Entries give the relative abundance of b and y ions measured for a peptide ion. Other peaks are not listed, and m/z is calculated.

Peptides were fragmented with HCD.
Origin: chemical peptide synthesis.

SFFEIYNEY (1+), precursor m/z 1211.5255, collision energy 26
235.11; 9 [b2] / 311.12; 4 [y2] / 382.18; 17 [b3] / 425.17; 8 [y3] / 511.22; 100 [b4] /
588.23; 19 [y4] / 624.30; 52 [b5] / 701.31; 10 [y5] / 787.37; 24 [b6] / 830.36; 4 [y6] /
901.41; 9 [b7] / 977.43; 4 [y7] / 1030.45; 44 [b8]

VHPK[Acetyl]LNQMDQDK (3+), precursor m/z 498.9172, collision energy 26
147.11; 19 [y1] / 237.13; 62 [b2] / 252.65; 19 [b4 2+] / 262.14; 15 [y2] / 309.19; 2 [b5 2+] /
318.64; 6 [y5 2+] / 366.21; 24 [b6 2+] / 390.20; 18 [y3] / 430.24; 27 [b7 2+] / 504.29; 63 [b4] /
505.23; 100 [y4] / 617.38; 31 [b5] / 629.81; 38 [y10 2+] / 636.27; 77 [y5] / 731.42; 21 [b6] /
764.32; 26 [y6] / 859.48; 17 [b7] / 878.37; 14 [y7] / 991.45; 3 [y8]

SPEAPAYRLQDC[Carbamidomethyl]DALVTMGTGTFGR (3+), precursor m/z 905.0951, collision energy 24
185.09; 17 [b2] / 232.14; 5 [y2] / 314.13; 33 [b3] / 385.17; 43 [b4] / 537.28; 11 [y5] /
638.33; 11 [y6] / 695.35; 50 [y7] / 752.33; 10 [b13 2+] / 787.85; 51 [b14 2+] / 826.39; 34 [y8] /
844.39; 48 [b15 2+] / 893.93; 23 [b16 2+] / 927.44; 91 [y9] / 944.45; 10 [b17 2+] / 999.48; 4 [y18 2+] /
1009.97; 4 [b18 2+] / 1026.50; 46 [y10] / 1038.48; 5 [b19 2+] / 1081.01; 7 [y19 2+] / 1089.00; 4 [b20 2+] /
1113.57; 9 [b10] / 1116.53; 5 [y20 2+] / 1117.51; 5 [b21 2+] / 1139.59; 13 [y11] / 1165.06; 100 [y21 2+] /
1200.58; 21 [y22 2+] / 1210.62; 10 [y12] / 1265.10; 9 [y23 2+] / 1687.77; 4 [b15]

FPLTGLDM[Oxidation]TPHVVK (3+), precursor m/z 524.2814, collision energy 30
147.11; 61 [y1] / 245.13; 58 [b2] / 246.18; 32 [y2] / 290.18; 16 [y5 2+] / 345.25; 18 [y3] /
358.21; 16 [b3] / 414.23; 8 [y7 2+] / 459.26; 16 [b4] / 471.74; 18 [y8 2+] / 482.31; 21 [y4] /
516.28; 16 [b5] / 528.28; 8 [y9 2+] / 556.79; 39 [y10 2+] / 579.36; 100 [y5] / 607.32; 79 [y11 2+] /
613.80; 18 [b11 2+] / 663.33; 8 [b12 2+] / 663.86; 37 [y12 2+] / 680.41; 39 [y6] / 712.38; 34 [y13 2+] /
712.87; 21 [b13 2+] / 744.39; 32 [b7] / 827.44; 18 [y7] / 942.47; 32 [y8] / 1112.58; 8 [y10] /
1213.62; 13 [y11]

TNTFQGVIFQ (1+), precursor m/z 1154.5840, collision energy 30
147.08; 38 [y1] / 216.10; 98 [b2] / 294.14; 100 [y2] / 317.15; 91 [b3] / 407.23; 16 [y3] /
464.21; 29 [b4] / 592.27; 21 [b5] / 649.29; 61 [b6] / 691.38; 21 [y6] / 748.36; 66 [b7]

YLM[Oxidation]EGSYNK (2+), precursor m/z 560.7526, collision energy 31
147.11; 10 [y1] / 261.16; 20 [y2] / 277.15; 29 [b2] / 422.68; 15 [y7 2+] / 424.22; 8 [y3] /
479.22; 11 [y8 2+] / 511.25; 8 [y4] / 568.27; 52 [y5] / 697.32; 52 [y6] / 844.35; 100 [y7] /
957.43; 24 [y8]

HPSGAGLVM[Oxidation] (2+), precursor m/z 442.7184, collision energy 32
166.05; 100 [y1] / 235.12; 39 [b2] / 265.12; 19 [y2] / 322.15; 1 [b3] / 450.21; 2 [b5] /
507.23; 15 [b6] / 620.32; 30 [b7] / 719.38; 10 [b8]

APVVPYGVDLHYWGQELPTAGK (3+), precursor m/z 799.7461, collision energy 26
169.10; 10 [b2] / 204.13; 2 [y2] / 268.17; 34 [b3] / 275.17; 2 [y3] / 367.23; 26 [b4] /
473.27; 16 [y5] / 586.36; 2 [y6] / 715.40; 2 [y7] / 750.39; 4 [y13 2+] / 885.94; 4 [y16 2+] /
898.47; 1 [b9] / 900.48; 6 [y9] / 967.48; 3 [y17 2+] / 1016.00; 100 [y18 2+] / 1065.54; 13 [y19 2+] /
1086.56; 7 [y10] / 1115.07; 6 [y20 2+] / 1249.62; 4 [y11] / 1386.68; 2 [y12]